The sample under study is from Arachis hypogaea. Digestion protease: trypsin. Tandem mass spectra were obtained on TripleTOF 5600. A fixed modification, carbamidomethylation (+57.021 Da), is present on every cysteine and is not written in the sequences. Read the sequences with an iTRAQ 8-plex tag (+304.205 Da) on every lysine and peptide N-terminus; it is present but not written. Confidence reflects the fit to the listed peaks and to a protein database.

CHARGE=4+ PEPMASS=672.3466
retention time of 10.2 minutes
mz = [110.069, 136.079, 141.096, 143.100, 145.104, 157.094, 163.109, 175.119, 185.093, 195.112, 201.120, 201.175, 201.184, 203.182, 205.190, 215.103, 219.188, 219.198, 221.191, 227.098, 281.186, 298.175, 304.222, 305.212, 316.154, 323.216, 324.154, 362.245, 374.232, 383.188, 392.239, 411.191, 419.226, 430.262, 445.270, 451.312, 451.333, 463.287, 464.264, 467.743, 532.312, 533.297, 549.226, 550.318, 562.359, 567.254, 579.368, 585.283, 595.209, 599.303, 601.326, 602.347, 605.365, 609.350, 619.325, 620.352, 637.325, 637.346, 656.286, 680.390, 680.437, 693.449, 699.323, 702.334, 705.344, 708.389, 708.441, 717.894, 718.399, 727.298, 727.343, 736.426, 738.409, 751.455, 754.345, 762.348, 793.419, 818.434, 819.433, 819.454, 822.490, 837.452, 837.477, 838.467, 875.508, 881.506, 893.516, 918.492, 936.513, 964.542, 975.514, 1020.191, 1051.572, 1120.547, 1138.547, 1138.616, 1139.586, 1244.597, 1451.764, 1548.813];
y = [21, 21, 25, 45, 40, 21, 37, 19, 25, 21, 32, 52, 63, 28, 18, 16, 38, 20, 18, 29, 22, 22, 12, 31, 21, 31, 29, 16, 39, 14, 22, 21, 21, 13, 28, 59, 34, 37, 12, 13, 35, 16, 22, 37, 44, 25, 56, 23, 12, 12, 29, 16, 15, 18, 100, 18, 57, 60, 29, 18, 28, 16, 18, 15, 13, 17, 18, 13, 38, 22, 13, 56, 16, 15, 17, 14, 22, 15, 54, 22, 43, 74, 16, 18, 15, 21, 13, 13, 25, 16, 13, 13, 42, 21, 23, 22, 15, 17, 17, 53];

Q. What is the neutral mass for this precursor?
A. 2685.357 Da, obtained as 4 × (m/z − 1.00728).

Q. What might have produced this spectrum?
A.
1) SASSVTVDSPPESSSAAAATQK: 99%

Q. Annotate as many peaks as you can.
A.
mz,ion
619.325,b4-18
837.452,b6
637.346,b4
451.312,y1
736.426,b5
579.368,y2
1548.813,y13
562.359,y2-17
822.490,y5
1051.572,b8
718.399,b5-18
463.287,b2
550.318,b3
532.312,b3-18
305.212,intact tag
324.154,int(PPE)
680.437,y3
445.270,b2-18
936.513,b7
1138.616,y9
392.239,b1
819.454,b6-18
609.350,a4
1451.764,y12
751.455,y4
875.508,y6-18
1139.586,y21-17^2+
818.434,y14^2+